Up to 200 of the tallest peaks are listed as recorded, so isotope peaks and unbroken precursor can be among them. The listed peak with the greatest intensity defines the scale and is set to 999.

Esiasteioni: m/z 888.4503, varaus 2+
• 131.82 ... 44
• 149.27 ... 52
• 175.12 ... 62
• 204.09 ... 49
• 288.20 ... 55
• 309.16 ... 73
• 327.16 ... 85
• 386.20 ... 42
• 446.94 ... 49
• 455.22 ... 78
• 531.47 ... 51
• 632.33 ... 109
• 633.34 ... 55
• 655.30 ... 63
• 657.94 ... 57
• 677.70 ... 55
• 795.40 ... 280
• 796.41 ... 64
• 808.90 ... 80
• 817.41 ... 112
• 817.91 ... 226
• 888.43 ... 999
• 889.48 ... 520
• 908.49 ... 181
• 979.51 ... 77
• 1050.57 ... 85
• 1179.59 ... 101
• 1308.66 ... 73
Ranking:
1. AAPTQQEAALYSQELR, very strong, 99%
Theoretical neutral mass: 1774.8850 Da; Protein match: Membrane insertase YidC/Oxa/ALB C-terminal domain-containing protein (TRIADDRAFT_23561, B3RVK5); Neutral mass: 1774.886 Da
Explained peaks: y1 (175.12) | y2 (288.20) | internal-PTQ-H2O (309.16) | internal-PTQ (327.16) | internal-PTQQ (455.22) | y5 (632.33) | y5 isotope (633.34) | internal-PTQQEA (655.30) | y6 (795.40) | y14-NH3++ (808.90) | y14++ (817.41) | y7 (908.49) | y8 (979.51) | y9 (1050.57) | y10 (1179.59)

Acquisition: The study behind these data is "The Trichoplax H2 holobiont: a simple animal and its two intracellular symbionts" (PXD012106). Biological source: Trichoplax sp. H2. FASP digestion of pooled Trichoplax (10 or 30 animals), 0.8-3 ug peptide, nanoLC 75 cm C18 column with 460 min gradient, Q Exactive Plus. The sample: material: whole animals. Peptides were produced with trypsin as the protease. The experiment used HCD for fragmentation.